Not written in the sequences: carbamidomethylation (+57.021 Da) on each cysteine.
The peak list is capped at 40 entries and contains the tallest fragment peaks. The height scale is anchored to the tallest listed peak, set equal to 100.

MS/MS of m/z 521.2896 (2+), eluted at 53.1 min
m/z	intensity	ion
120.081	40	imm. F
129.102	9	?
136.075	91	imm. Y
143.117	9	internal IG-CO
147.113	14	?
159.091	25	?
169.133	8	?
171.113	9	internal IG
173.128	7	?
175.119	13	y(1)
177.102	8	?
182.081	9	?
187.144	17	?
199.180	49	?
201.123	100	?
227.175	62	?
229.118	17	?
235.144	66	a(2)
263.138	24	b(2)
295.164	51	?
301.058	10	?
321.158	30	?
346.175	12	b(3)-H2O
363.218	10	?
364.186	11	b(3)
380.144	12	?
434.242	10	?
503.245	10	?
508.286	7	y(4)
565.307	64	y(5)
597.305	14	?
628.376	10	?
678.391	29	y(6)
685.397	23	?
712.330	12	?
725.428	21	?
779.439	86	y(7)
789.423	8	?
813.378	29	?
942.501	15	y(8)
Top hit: VYTIGSVFR, probability 99%
Modified residues: none; Calculated monoisotopic mass: 1040.5655 Da; Mass error: -0.8 ppm; Share of listed intensity explained: 45%; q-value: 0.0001; From protein: Aspartate--tRNA ligase, cytoplasmic (LOC116299569, A0A6P8IAA1); Residues: 339-347

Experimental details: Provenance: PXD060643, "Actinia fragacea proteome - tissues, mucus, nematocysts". Species of origin: Actinia fragacea. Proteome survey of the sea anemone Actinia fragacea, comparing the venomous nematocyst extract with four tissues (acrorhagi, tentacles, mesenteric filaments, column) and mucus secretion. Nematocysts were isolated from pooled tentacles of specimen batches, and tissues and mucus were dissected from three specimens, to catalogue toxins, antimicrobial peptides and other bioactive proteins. The sample: material: nematocysts; extract: SDT buffer protein extract, trypsin digest. Digestion of the proteins employed trypsin. The peptides were measured on Q Exactive HF.